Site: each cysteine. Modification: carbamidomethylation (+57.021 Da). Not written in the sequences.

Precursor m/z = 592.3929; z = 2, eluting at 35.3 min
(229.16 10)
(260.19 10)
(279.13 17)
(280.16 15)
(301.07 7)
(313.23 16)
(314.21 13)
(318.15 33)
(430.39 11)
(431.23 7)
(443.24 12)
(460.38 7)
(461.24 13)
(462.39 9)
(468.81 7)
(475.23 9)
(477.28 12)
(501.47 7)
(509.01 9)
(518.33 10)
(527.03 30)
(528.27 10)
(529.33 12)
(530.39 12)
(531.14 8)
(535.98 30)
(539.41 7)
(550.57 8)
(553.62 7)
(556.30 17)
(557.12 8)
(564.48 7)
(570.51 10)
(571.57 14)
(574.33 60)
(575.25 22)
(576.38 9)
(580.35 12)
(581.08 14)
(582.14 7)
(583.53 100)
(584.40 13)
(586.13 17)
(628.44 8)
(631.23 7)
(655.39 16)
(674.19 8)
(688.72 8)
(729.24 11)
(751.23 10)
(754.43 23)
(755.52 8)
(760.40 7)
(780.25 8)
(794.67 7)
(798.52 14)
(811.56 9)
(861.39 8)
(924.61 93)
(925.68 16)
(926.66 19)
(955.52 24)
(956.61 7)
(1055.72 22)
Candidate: KEKGIVVGIKL - almost certain
Calculated monoisotopic mass: 1182.7700 Da
Precursor mass error: +1.1 ppm
Intensity explained: 44%
Bond coverage: 10 of 10
Source protein: Fructose-bisphosphate aldolase B (ALDOB, P05062)
Protein's organism: Homo sapiens
Precursor neutral mass: 1182.771 Da
Order taken from the database: none
Annotated peaks:
y(2) 260.19
y(4) 430.39
y(5) 529.33
y(6) 628.44
y(8) 798.52
y(9) 926.66
y(10) 1055.72
b(4) 443.24
b(5) 556.30
b(6) 655.39
b(7) 754.43
b(8) 811.56
b(9) 924.61
b(10)++ 527.03
b(5)-NH3 539.41
prec-H2O++ 583.53
b(5) isotope 557.12
b(7) isotope 755.52
b(9) isotope 925.68

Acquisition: In terms of species, the sample is from Homo sapiens. The sample: method: Orbitrap Fusion Lumos, chymotrypsin digest, CID. Protease for the digest: chymotrypsin. Fragmentation was done with CID. Low-resolution MS/MS; allow 0.5 m/z on fragment masses.